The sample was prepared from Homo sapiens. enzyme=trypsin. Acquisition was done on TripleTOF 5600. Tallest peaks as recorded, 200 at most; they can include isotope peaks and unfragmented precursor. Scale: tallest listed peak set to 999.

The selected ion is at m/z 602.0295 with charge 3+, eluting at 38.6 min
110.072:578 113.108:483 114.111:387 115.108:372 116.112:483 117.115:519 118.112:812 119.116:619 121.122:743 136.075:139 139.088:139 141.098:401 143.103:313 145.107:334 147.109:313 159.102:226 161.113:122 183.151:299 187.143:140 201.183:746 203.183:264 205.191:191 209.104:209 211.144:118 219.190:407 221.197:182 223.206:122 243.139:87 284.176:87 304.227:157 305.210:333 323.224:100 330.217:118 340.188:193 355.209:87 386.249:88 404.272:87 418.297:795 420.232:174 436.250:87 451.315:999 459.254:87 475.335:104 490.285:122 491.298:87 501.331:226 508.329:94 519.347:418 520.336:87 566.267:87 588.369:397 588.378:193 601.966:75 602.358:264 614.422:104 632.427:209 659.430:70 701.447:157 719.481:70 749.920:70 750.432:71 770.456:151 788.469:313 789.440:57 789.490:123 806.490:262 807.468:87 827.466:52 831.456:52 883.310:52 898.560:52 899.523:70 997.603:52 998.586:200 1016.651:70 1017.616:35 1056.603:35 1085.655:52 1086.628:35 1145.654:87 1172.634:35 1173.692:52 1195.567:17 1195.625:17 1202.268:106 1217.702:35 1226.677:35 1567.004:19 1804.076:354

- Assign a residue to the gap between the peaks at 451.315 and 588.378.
  Peak-to-peak difference 137.063; matches histidine (H), residue mass 137.059.

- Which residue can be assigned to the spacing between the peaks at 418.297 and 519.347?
  They sit 101.050 apart, and that matches threonine (T) (residue mass 101.048).

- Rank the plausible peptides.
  {"[+304.2054]-LTISSPLEAHK[+304.2054]": "99%"}

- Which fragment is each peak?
  110.072 → imm. H
113.108 → reporter
114.111 → reporter
115.108 → reporter
116.112 → reporter
117.115 → reporter
118.112 → reporter
119.116 → reporter
121.122 → reporter
305.210 → tag ion
330.217 → y_3 2+
340.188 → int PLE
418.297 → b_1
451.315 → y_1
501.331 → b_2-H2O
519.347 → b_2
588.378 → y_2
614.422 → b_3-H2O
632.427 → b_3
701.447 → b_4-H2O
770.456 → y_4-H2O
788.469 → y_4
806.490 → b_5
998.586 → y_6
1145.654 → b_8
1172.634 → y_8
1804.076 → p